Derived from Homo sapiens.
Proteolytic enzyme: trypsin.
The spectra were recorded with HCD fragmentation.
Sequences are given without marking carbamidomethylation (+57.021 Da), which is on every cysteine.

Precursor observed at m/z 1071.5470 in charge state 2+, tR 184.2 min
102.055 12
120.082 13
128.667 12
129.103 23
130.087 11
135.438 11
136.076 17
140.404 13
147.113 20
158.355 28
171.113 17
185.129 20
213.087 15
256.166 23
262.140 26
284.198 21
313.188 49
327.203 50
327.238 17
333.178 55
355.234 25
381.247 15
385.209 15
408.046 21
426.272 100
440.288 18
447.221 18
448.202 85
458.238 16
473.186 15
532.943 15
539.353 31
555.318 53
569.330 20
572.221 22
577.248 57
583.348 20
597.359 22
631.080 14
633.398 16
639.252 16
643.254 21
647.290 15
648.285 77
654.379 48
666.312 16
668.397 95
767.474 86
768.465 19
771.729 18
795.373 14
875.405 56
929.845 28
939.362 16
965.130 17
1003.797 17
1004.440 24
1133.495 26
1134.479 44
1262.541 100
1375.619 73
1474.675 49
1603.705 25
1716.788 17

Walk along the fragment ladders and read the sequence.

Neutral precursor mass: 2141.079 Da, from m/z 1071.5470 at charge 2+.

The y ions, taken from the C-terminus, build up from water plus a proton (19.018):
y1 147.113: +128.095 = K
y2 262.140: +115.027 = D
y3 333.178: +71.038 = A
y4 448.202: +115.024 = possibly D
y5 577.248: +129.046 = E
y6 648.285: +71.037 = A
y8 875.405: +227.120 = possibly A + R, or L/I + N, or Q + V
y9 1004.440: +129.035 = E
y10 1133.495: +129.055 = E
y11 1262.541: +129.046 = E
y12 1375.619: +113.078 = L/I
y13 1474.675: +99.056 = V
y14 1603.705: +129.030 = E
y15 1716.788: +113.083 = L/I
Going from the last y ion to the whole peptide (MH+): 425.30 = residues left unassigned

b series, reading in from the N-terminus, initial value a proton (1.007):
b2 171.113: +170.106 = possibly A + V, or G + L/I
b3 284.198: +113.085 = L/I
b4 355.234: +71.036 = A
b5 426.272: +71.038 = A
b6 539.353: +113.081 = L/I
b7 668.397: +129.044 = E
b8 767.474: +99.077 = V

Together the steps give {170.106}LAALEVLEEE{227.120}AE{115.024}ADK, with each open stretch written as its mass. L is written for L/I.

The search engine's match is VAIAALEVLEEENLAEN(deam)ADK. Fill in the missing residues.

170.106 = VA (calculated 170.106)
227.120 = NL (calculated 227.127)
115.024 = N(deam) (calculated 115.027)
The peptide's calculated mass is 2141.074 Da.

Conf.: high
Explained peaks: 147.11 (y1+) | 262.14 (y2+) | 333.18 (y3+) | 448.20 (y4+) | 577.25 (y5+) | 648.29 (y6+) | 875.41 (y8+) | 1004.44 (y9+) | 1133.50 (y10+) | 1262.54 (y11+) | 1375.62 (y12+) | 1474.68 (y13+) | 1603.71 (y14+) | 1716.79 (y15+) | 171.11 (b2+) | 284.20 (b3+) | 355.23 (b4+) | 426.27 (b5+) | 539.35 (b6+) | 668.40 (b7+) | 767.47 (b8+) | 129.10 (y1-H2O+) | 130.09 (y1-NH3+) | 327.24 (a4+) | 185.13 (int AI) | 256.17 (int AIA) | 327.20 (int AIAA) | 385.21 (int AALE) | 102.06 (immonium E)